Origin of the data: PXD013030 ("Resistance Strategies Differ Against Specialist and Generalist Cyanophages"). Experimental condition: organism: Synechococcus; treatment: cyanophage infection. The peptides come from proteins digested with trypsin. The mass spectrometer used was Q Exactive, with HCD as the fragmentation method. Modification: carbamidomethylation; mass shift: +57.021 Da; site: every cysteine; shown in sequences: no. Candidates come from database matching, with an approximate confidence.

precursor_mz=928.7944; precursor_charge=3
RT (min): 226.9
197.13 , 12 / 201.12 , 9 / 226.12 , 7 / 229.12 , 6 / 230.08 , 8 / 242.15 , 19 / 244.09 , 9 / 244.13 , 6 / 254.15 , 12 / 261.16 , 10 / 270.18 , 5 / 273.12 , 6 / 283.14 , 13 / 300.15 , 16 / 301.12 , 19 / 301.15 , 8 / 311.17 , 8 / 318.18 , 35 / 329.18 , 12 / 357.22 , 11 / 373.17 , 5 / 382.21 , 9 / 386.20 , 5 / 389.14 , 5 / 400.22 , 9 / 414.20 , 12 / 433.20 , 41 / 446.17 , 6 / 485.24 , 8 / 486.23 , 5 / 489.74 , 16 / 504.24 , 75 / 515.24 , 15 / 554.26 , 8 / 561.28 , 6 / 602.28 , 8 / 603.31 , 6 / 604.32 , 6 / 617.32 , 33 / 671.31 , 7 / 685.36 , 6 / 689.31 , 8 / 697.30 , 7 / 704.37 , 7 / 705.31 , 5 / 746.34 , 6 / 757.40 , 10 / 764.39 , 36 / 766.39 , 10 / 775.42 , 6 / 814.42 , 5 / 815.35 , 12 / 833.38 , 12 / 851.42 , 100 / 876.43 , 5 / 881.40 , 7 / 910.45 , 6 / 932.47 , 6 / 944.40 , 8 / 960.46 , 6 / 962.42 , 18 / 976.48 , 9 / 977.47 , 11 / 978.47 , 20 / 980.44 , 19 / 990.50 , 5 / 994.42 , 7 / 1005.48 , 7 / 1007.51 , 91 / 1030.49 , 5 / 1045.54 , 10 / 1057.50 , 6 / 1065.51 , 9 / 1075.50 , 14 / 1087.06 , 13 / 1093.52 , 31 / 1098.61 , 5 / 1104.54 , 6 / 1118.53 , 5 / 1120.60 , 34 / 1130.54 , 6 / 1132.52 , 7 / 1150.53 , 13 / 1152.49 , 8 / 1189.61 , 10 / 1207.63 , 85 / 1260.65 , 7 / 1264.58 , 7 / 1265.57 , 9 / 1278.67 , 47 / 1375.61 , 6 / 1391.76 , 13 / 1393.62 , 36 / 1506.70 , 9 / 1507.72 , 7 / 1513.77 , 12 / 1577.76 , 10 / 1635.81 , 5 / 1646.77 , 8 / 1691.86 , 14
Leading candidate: AAVSADSSGSFIGGGELASLK(fo)SFIADGNK (0.90)
Calculated monoisotopic mass: 2783.3614 Da
Precursor error: +0.0 ppm
Matched intensity: 71%
Bond coverage: 23 of 28
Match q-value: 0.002
Precursor neutral mass: 2783.361 Da
Fragment annotation: 261.16 (y(2)), 318.18 (y(3)), 433.20 (y(4)), 504.24 (y(5)), 617.32 (y(6)), 764.39 (y(7)), 851.42 (y(8)), 1007.51 (y(9)), 1120.60 (y(10)), 1207.63 (y(11)), 604.32 (y(11)²⁺), 1278.67 (y(12)), 1391.76 (y(13)), 1691.86 (y(17)), 242.15 (b(3)), 329.18 (b(4)), 400.22 (b(5)), 515.24 (b(6)), 602.28 (b(7)), 689.31 (b(8)), 746.34 (b(9)), 980.44 (b(11)), 1093.52 (b(12)), 1150.53 (b(13)), 1264.58 (b(15)), 1393.62 (b(16)), 1506.70 (b(17)), 244.13 (y(2)-NH3), 301.15 (y(3)-NH3), 486.23 (y(5)-H2O), 1189.61 (y(11)-H2O), 1260.65 (y(12)-H2O), 311.17 (b(4)-H2O), 382.21 (b(5)-H2O), 671.31 (b(8)-H2O), 815.35 (b(10)-H2O), 962.42 (b(11)-H2O), 1075.50 (b(12)-H2O), 1132.52 (b(13)-H2O), 1375.61 (b(16)-H2O), 1646.77 (b(19)-H2O), 201.12 (int. SL), 244.09 (int. GGE), 270.18 (int. LK(fo)), 300.15 (int. GEL), 301.12 (int. GGGE), 357.22 (int. SLK(fo)), 373.17 (int. VSAD)